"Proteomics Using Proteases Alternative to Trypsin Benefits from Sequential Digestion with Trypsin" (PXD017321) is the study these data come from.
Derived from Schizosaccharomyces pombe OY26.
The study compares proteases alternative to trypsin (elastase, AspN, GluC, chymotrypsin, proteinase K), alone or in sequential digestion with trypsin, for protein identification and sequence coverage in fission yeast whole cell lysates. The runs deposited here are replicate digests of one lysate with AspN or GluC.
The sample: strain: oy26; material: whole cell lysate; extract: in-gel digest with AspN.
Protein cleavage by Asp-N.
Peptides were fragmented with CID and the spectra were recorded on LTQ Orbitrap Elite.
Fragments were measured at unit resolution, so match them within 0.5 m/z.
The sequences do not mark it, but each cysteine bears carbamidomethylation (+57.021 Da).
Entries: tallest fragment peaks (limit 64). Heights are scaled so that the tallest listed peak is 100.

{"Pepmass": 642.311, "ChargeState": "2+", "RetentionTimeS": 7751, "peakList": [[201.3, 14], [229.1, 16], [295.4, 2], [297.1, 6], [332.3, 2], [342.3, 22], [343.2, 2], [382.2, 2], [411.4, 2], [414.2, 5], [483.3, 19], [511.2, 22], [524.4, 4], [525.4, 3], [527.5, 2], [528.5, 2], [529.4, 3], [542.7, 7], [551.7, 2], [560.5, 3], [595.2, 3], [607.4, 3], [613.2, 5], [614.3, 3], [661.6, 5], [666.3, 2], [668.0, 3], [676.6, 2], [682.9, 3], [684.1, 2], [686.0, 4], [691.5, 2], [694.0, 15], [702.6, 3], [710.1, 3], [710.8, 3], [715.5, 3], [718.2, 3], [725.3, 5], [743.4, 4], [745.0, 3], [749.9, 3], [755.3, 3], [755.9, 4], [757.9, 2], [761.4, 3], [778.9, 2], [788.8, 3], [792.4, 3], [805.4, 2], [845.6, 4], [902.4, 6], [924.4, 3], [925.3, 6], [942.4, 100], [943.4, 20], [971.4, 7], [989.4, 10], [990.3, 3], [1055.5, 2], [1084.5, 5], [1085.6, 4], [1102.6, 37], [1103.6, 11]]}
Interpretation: DIIPSNDFSLY (confident)
PTMs: none
Formula: C59H86N12O20
Monoisotopic mass: 1282.6081 Da
From protein: Probable 5-methyltetrahydropteroyltriglutamate--homocysteine methyltransferase (met26, Q9UT19)
Protein positions: 56-66
Species: Schizosaccharomyces pombe
Observed mass: 1282.607 Da
What each peak is:
| m/z | ion |
|---|---|
| 201.3 | a2 |
| 229.1 | b2 |
| 342.3 | b3 |
| 382.2 | y3 |
| 511.2 | y4-18 |
| 755.3 | b7 |
| 902.4 | b8 |
| 924.4 | y8-18 |
| 925.3 | y8-17 |
| 942.4 | y8 |
| 943.4 | y8 M+1 |
| 971.4 | b9-18 |
| 989.4 | b9 |
| 990.3 | b9 M+1 |
| 1055.5 | y9 |
| 1084.5 | b10-18 |
| 1102.6 | b10 |
| 1103.6 | b10 M+1 |